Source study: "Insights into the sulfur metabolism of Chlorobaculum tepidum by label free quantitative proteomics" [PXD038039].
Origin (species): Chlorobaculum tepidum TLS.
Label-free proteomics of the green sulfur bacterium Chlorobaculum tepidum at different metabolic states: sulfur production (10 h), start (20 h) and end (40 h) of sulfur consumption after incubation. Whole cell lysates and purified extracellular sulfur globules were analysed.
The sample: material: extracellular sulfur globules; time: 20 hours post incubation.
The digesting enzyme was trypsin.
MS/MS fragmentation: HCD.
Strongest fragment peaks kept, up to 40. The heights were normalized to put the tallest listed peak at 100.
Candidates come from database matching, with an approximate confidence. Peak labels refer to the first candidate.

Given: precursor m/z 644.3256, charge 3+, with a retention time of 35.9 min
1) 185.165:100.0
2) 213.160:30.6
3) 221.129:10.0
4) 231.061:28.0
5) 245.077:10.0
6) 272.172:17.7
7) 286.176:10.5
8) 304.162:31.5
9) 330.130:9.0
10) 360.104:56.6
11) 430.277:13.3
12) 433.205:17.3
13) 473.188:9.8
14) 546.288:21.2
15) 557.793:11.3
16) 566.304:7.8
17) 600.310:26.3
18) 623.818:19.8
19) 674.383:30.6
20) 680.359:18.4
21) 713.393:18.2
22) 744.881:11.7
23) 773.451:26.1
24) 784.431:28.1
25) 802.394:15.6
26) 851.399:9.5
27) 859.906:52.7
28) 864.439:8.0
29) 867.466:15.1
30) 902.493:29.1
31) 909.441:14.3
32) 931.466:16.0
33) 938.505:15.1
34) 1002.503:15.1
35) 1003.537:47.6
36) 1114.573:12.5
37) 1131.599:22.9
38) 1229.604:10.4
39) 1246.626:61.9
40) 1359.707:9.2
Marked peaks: 304.162 [y2+ +ER]; 433.205 [y3+ +E]; 546.288 [y4+ +L]; 674.383 [y5+ +K]; 773.451 [y6+ +V]; 902.493 [y7+ +E]; 1003.537 [y8+ +T]; 1131.599 [y9+ +Q]; 566.304 [y9++]; 1246.626 [y10+ +D]; 623.818 [y10++]; 1359.707 [y11+ +I]; 680.359 [y11++]; 744.881 [y12++ +E]; 802.394 [y13++ +D]; 859.906 [y14++ +D]; 909.441 [y15++ +V]; 213.160 [b2+ +IV]; 1114.573 [y9-NH3+]; 557.793 [y9-NH3++]; 1229.604 [y10-NH3+]; 851.399 [y14-NH3++]; 185.165 [a2+]; 231.061 [internal-DD]; 245.077 [internal-DE]; 330.130 [internal-VDD]; 360.104 [internal-DDE]; 473.188 [internal-DDEI]
Ranking:
1. IVDDEIDQTEVKLEER [0.99]
Modified residues: none
Elemental formula: C81H135N21O33
Monoisotopic mass: 1929.9531 Da
Intensity explained: 79%
Bond coverage: 14 of 15
Protein match: Phosphate-specific transport system accessory protein PhoU (phoU, Q8KDZ4)
Position in protein: 48-63
Organism: Chlorobaculum tepidum
Precursor neutral mass: 1929.955 Da
Order not shown by the fragments: E15-R16